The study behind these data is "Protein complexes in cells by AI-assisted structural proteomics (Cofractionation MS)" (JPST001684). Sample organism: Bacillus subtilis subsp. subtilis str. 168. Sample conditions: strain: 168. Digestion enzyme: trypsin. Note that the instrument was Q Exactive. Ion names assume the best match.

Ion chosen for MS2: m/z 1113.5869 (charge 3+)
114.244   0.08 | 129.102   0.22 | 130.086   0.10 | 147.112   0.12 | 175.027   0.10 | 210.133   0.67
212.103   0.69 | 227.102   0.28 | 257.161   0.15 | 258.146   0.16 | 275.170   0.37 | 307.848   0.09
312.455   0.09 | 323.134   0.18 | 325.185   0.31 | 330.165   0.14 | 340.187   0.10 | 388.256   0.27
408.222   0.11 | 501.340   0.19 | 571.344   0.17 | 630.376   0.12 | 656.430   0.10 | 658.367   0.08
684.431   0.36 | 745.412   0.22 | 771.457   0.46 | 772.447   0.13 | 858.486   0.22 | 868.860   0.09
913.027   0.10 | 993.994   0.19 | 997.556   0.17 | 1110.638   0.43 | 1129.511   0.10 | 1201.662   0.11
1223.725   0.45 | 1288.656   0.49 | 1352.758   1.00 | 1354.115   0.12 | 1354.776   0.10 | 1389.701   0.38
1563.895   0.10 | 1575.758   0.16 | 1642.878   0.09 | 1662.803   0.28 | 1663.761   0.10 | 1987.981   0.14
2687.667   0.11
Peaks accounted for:
y1-H2O: 129.102
y1-NH3: 130.086
y1: 147.112
int. PN: 212.103
int. PE: 227.102
y2-H2O: 257.161
y2-NH3: 258.146
y2: 275.170
int. PNL: 325.185
int. LTD: 330.165
int. PEL: 340.187
y3: 388.256
y4: 501.340
b5: 571.344
y5: 630.376
a6: 656.430
b6: 684.431
y6: 745.412
b7: 771.457
y7: 858.486
y18^2: 993.994
b9: 997.556
b10: 1110.638
b11: 1223.725
y11: 1288.656
b12: 1352.758
y12: 1389.701
y14: 1575.758
y15: 1662.803
Candidate: KLTDIISPELIEPNLSGETSDDIIDELIQK
How sure: firm
Other possibilities: none
Mods: none
Elemental formula: C146H244N34O54
Calculated mass: 3337.7392 Da
Matched intensity: 75%
Bond coverage: 18 of 29
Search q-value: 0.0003
Measured neutral mass: 3337.739 Da